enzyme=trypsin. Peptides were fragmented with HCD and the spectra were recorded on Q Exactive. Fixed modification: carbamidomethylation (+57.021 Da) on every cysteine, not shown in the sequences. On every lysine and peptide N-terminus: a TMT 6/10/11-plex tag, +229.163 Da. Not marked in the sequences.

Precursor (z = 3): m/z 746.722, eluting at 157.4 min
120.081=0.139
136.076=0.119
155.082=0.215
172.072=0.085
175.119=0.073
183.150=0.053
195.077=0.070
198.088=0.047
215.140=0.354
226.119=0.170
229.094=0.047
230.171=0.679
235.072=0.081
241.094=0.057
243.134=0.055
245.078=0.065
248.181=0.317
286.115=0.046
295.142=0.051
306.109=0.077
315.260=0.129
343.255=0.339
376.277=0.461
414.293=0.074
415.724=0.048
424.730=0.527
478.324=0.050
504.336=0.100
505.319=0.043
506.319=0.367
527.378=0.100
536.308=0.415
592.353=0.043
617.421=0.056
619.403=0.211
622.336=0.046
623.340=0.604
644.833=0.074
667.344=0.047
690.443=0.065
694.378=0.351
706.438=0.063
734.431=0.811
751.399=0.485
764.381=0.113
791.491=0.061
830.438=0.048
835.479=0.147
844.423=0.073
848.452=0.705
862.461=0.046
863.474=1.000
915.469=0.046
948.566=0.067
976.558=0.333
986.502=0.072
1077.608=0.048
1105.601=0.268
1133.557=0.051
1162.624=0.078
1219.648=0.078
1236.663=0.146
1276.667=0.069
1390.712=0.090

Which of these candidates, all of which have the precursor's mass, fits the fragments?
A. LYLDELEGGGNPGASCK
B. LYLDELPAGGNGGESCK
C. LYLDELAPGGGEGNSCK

A fits best. Series b and y, matched ions: 19 for A, 9 for B and 9 for C.

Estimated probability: 0.99
Ion assignments:
376.277,y1
536.308,y2
623.340,y3
694.378,y4
751.399,y5
848.452,y6
424.730,y6++
1133.557,y10
343.255,b1
506.319,b2
619.403,b3
734.431,b4
863.474,b5
976.558,b6
1105.601,b7
1162.624,b8
1219.648,b9
1276.667,b10
1390.712,b11
830.438,y6-H2O
415.724,y6-H2O++
315.260,a1
478.324,a2
706.438,a4
835.479,a5
948.566,a6
1077.608,a7
155.082,internal PG
172.072,internal GN
215.140,internal EL-CO
226.119,internal PGA
229.094,internal GGN
243.134,internal EL
245.078,internal DE
286.115,internal GGGN
136.076,imm. Y
230.171,cleaved tag